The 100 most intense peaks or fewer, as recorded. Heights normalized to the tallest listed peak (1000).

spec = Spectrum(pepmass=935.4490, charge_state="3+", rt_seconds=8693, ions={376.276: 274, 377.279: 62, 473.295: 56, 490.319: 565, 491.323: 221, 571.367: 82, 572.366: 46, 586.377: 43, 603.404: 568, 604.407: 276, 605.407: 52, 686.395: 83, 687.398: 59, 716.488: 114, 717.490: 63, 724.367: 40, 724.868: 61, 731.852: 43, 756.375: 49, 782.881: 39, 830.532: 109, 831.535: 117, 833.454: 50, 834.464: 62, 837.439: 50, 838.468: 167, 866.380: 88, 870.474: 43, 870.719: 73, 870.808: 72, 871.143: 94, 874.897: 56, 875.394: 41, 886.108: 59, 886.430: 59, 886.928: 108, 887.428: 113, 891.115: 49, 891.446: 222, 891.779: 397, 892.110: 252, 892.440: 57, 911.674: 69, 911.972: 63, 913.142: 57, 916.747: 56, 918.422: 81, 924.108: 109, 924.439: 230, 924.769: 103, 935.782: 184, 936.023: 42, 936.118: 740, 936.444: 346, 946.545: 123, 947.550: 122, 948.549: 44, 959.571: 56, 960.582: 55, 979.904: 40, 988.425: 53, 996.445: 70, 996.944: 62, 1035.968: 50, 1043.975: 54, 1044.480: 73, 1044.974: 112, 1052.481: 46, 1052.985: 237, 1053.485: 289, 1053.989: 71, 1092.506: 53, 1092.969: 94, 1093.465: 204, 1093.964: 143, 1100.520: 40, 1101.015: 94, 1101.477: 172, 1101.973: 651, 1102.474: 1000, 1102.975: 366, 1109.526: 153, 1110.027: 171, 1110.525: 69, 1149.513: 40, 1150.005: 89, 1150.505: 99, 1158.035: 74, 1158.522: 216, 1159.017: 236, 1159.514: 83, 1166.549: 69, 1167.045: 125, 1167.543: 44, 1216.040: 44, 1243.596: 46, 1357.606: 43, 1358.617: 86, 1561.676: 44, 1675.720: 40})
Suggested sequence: (+229.16)-ELVDFLS(+79.97)EDSDNGDENLLNK(+229.16), highly likely or (+229.16)-ELVDFLSEDS(+79.97)DNGDENLLNK(+229.16), less likely
Modified residues: a TMT 6/10/11-plex tag on the N-terminus, phosphorylation on S7 and a TMT 6/10/11-plex tag on K20; Chemical formula: C111[13C]8H189N26[15N]2O47P; Theoretical neutral mass: 2803.3207 Da; Precursor error: +1.6 ppm; Share of listed intensity explained: 29%; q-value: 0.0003; Source protein: Eukaryotic translation initiation factor 3 subunit B (PF3D7_0517700, Q8I3T1); Residues: 13-32; Taxon: Plasmodium falciparum; Measured neutral mass: 2803.325 Da; Order not fixed by the main ion series: E1-V3, S7-D9, S10-D14
Peak labels, assuming the first: y1 at 376.276, y2 at 490.319, y3 at 603.404, y4 at 716.488, y5 at 830.532, y6 at 959.571, y11 2+ at 724.367, b3 at 571.367, b4 at 686.395, b5 at 833.454, b6 at 946.545, b9 at 1357.606, y2-NH3 at 473.295, y3-NH3 at 586.377, y18-NH3 2+ at 1158.522, y1 isotope at 377.279, y2 isotope at 491.323, b3 isotope at 572.366, y3 isotope at 604.407, y3 2nd isotope at 605.407, b4 isotope at 687.398, y4 isotope at 717.490, y11 2+ isotope at 724.868, y5 isotope at 831.535, b6 isotope at 947.550, b6 2nd isotope at 948.549, y6 isotope at 960.582, y18-NH3 2+ isotope at 1159.017, y18-NH3 2+ 2nd isotope at 1159.514

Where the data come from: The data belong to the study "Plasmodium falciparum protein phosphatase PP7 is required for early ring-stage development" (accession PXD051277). Sample species: Plasmodium falciparum 3D7. Conditions of this sample: strain: 3D7 DiCre PP7-HA:loxP; material: schizonts (saponin-lysed parasite pellet); medium: RPMI 1640 with Albumax II in human erythrocytes; extract: SMOAC phosphopeptide enrichment, basic reversed-phase fractionation; tmt channels: vehicle (DMSO) vs rapamycin-induced PP7 disruption, 5 each; fraction: fraction 4. The protease here was trypsin. Run on Orbitrap Eclipse, fragmented with CID.